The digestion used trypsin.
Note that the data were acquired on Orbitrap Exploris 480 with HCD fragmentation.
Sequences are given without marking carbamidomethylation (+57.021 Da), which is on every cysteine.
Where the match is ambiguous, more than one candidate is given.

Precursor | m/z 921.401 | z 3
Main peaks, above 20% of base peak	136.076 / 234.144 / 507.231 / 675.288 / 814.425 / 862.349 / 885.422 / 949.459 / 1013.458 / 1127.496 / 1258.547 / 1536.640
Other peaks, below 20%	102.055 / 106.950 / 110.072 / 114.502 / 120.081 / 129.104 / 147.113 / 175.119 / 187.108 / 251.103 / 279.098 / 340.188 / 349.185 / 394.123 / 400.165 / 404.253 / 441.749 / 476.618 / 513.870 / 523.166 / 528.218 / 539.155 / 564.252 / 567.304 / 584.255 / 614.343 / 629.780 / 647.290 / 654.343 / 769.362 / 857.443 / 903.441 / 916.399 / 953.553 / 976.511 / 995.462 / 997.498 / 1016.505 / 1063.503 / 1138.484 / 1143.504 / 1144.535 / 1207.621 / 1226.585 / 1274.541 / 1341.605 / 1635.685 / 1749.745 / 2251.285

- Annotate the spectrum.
  1013.458: y9, 675.288: b5, 1127.496: y10, 507.231: y9++, 949.459: y9-CH4SO, 136.076: immonium Y, 1536.640: b12, 885.422: b7, 234.144: y2, 1258.547: b10, 1749.745: b14, 1143.504: b9, 528.218: b4, 769.362: y7, 404.253: y4, 1063.503: y10-CH4SO, 1226.585: y11, 120.081: immonium F, 654.343: y6, 1635.685: b13, 394.123: DYD internal, 102.055: immonium E, 400.165: b3, 279.098: DY internal, 1341.605: y12, 147.113: y1, 629.780: b10++, 916.399: y8, 995.462: y9-H2O, 584.255: PLEED internal, 340.188: PLE internal, 129.104: y1-H2O, 567.304: y5, 523.166: EDYD internal, 564.252: y10++, 251.103: SY internal, 647.290: a5, 110.072: immonium H

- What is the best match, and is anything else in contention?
  1. DFHQFPLEEDYDVNPM(ox)DSYGLSK: 0.99

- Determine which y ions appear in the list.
  y1, y2, y4, y5, y6, y7, y8, y9, y10, y11 and y12.

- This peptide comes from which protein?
  Dehydratase/oxidoreductase (RL1758, Q1MIF7, Rhizobium johnstonii), residues 139 to 161 (not unique: other genes encoding it, 16).

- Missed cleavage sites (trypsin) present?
  Count: 0.

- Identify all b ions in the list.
  b3, b4, b5, b7, b9, b10, b12, b13 and b14.